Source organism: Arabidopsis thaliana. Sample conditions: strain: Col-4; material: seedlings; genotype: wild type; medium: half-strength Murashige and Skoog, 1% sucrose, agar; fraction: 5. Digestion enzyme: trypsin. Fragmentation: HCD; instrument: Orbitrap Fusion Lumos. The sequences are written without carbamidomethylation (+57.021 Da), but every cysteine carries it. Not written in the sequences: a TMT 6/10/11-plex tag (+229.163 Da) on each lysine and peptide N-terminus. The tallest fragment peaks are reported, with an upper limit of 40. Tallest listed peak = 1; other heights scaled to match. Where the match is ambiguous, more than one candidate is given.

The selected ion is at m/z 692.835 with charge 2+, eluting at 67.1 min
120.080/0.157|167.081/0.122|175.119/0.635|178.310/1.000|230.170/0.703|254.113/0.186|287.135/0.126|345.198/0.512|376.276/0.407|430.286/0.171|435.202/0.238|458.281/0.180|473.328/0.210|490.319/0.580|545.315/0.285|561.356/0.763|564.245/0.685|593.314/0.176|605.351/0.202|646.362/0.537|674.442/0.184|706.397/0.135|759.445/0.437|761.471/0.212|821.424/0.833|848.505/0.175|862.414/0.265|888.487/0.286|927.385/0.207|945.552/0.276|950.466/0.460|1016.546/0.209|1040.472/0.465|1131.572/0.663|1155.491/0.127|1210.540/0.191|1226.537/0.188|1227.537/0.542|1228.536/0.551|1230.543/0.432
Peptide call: DIFTDEMER
Estimated confidence: firm
Other possibilities: none in contention
Elemental formula: C56[13C]4H94N13[15N]O21S
Calculated mass: 1383.6543 Da
Bond coverage: 7 of 8
Residues the ladder does not order: M7-E8
Peak assignments:
- F immonium, 120.080
- y1, 175.119
- tag ion, 230.170
- y2-NH3, 287.135
- b1, 345.198
- a2, 430.286
- y3, 435.202
- b2, 458.281
- y4, 564.245
- b3, 605.351
- b4, 706.397
- b5, 821.424
- y7, 927.385
- b6, 950.466
- y8, 1040.472
- b8, 1210.540
Probable second peptide in the scan: TVDTLEGADPSSLANK (3+, m/z 692.71): y1 376.276, y2 490.319, b3 545.315, y3 561.356, b4 646.362, y4 674.442, b5 759.445, y5 761.471, y6 848.505, b6 888.487, y7 945.552, b8 1016.546, b9 1131.572